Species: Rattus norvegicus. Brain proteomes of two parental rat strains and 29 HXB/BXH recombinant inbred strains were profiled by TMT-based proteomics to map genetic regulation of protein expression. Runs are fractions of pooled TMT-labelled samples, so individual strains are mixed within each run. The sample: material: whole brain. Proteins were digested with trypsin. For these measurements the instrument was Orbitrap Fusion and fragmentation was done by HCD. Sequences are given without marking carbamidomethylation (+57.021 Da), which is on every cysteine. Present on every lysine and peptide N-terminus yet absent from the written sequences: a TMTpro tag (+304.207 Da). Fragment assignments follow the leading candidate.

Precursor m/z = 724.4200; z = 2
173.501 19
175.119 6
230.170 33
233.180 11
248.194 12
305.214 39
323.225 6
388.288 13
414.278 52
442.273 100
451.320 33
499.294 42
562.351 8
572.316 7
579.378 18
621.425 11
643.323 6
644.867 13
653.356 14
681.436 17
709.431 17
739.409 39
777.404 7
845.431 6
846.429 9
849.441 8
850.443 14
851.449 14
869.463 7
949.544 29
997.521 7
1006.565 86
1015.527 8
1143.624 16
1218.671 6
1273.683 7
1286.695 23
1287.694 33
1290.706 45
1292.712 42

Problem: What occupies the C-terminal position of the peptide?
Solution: Residue: lysine (K).

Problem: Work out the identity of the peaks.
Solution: 442.273 (b1), 1006.565 (y6), 414.278 (a1), 499.294 (b2), 739.409 (y3), 305.214 (cleaved tag), 451.320 (y1), 949.544 (y5), 579.378 (y2), 709.431 (b4), 681.436 (a4), 851.449 (b5-18), 562.351 (y2-17), 997.521 (b6), 869.463 (b5)

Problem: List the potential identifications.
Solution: HGPICQK - 0.98

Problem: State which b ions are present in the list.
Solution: b1, b2, b4, b5 and b6.

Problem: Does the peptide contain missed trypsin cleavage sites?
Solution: None were missed.

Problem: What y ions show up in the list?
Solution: y1, y2, y3, y5 and y6.